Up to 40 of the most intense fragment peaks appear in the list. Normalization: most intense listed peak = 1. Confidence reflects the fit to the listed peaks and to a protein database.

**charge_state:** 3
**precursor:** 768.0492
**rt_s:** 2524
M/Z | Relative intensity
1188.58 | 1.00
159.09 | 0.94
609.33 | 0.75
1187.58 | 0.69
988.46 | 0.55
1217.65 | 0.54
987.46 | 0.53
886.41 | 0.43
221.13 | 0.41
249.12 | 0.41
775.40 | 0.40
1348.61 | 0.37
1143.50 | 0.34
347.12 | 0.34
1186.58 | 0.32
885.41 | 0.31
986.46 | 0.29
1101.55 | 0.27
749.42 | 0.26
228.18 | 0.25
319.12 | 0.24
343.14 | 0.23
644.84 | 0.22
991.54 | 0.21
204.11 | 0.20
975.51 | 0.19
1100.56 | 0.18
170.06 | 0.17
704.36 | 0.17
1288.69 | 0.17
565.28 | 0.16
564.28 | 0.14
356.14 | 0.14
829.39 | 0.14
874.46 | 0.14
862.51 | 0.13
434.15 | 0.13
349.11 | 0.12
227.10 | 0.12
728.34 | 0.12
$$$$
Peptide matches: {"FVAHVC(cam)DWGALATVATEEAVR": "very likely, 90%"}
Mods: carbamidomethylation on C6
Monoisotopic mass: 2301.1212 Da
Error: +2.0 ppm
Share of listed intensity explained: 17%
From protein: Cellular repressor of E1A stimulateds 1 (CREG1, F6XUV6)
Measured neutral mass: 2301.126 Da
Stretches of unproven order: F1-A10, L11-A12, T16-R21
Ions assigned:
159.09  Imm-W
704.36  y6
775.40  y7
874.46  y8
975.51  y9
1143.50  b10
Looks chimeric with: WC(cam)SLTGTYSGSWK [z=2] - b2 347.12, b3 434.15, y5 564.28, y8 885.41, y9 986.46, y11 1186.58

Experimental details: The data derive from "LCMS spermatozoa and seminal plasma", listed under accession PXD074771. The sample material stems from Equus caballus. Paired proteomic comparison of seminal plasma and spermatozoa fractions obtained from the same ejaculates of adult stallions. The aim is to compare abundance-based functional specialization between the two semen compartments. Recorded for this sample: material: seminal plasma. Digest: trypsin. Note that the data were acquired on Q Exactive HF with HCD fragmentation.